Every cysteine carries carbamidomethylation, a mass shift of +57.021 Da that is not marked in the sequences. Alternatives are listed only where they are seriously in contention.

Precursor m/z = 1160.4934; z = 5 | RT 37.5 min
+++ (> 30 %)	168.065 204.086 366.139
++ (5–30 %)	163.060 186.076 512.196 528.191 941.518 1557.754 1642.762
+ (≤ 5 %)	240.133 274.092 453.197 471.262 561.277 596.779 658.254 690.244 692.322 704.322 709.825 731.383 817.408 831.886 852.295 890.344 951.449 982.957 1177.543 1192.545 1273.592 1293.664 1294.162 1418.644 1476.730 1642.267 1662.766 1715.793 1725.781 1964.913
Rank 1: unidentified

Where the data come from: Digestion: trypsin. The technique used to fragment the peptides was HCD.